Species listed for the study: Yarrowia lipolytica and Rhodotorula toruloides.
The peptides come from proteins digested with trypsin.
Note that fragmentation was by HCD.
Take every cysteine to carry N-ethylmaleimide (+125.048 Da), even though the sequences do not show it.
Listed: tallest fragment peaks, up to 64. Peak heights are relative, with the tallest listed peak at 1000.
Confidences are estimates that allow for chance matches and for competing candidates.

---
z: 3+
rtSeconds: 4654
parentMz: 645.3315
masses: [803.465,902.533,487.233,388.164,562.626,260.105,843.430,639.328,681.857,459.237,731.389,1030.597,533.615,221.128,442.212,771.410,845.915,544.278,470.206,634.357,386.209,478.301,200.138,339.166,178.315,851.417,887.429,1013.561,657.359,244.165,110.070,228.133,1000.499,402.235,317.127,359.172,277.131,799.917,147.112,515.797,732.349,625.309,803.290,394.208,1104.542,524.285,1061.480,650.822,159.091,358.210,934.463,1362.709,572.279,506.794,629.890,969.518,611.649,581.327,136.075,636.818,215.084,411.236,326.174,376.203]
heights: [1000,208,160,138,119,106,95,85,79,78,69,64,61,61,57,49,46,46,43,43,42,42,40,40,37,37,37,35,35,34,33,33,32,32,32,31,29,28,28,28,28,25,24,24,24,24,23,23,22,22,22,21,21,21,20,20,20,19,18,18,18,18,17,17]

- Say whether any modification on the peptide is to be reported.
  Modifications to report: none.

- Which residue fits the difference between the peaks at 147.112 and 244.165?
  gap=97.053; residue=proline (P); residue mass=97.053

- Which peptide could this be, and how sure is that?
  TFSHVISDLYHYINPK (confidence 99%)

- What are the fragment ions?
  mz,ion
110.070,imm H
136.075,imm Y
147.112,y1
221.128,a2
244.165,y2
358.210,y3
386.209,y6 2+
459.237,y7-NH3 2+
524.285,y8 2+
533.615,y13 3+
562.626,y14 3+
572.279,b5
611.649,y15 3+
625.309,y10 2+
634.357,y5
639.328,p-H2O 3+
650.822,b11 2+
681.857,y11 2+
731.389,y12 2+
732.349,b12 2+
771.410,y6
799.917,y13 2+
843.430,y14 2+
845.915,b14 2+
887.429,b8
934.463,y7
1000.499,b9
1362.709,y11
Looks chimeric with: AGMQVPLDFAIK, 2+, precursor 645.35. Ions: b3 260.105, b4 388.164, y4 478.301, b5 487.233, y7 803.465, y8 902.533, y9 1030.597